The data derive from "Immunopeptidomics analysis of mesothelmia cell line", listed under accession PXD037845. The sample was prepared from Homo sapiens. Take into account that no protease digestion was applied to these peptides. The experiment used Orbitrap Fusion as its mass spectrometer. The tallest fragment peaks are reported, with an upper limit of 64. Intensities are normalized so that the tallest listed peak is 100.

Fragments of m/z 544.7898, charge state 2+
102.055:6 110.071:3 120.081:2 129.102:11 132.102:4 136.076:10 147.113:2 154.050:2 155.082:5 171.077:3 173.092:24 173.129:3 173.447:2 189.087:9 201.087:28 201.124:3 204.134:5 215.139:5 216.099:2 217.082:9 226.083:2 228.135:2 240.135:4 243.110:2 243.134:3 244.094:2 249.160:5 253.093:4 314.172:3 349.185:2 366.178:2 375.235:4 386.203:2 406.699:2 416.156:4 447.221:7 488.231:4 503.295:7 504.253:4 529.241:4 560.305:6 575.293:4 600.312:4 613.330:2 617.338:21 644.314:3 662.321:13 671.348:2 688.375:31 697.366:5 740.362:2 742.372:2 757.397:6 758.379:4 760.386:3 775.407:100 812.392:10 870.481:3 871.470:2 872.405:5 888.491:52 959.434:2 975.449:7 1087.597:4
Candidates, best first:
1. AELSANQSRI	near certain, 99%
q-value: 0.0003 | From protein: Spectrin alpha chain, non-erythrocytic 1 (SPTAN1, Q13813) | Residues: 619-628 | Protein's organism: Homo sapiens | Order not fixed by the main ion series: A1-E2, S8-R9
Ion assignments: [(102.055, "imm(E)"), (132.102, "y1"), (173.092, "a2"), (173.129, "int. LS-CO"), (201.087, "b2"), (201.124, "int. LS"), (215.139, "int. EL-CO"), (216.099, "int. QS"), (243.110, "int. NQ"), (243.134, "int. EL"), (314.172, "b3"), (375.235, "y3"), (386.203, "int. LSAN"), (503.295, "y4"), (600.312, "y5-NH3"), (617.338, "y5"), (671.348, "y6-NH3"), (688.375, "y6"), (757.397, "y7-H2O"), (758.379, "y7-NH3"), (775.407, "y7"), (870.481, "y8-H2O"), (871.470, "y8-NH3"), (888.491, "y8")]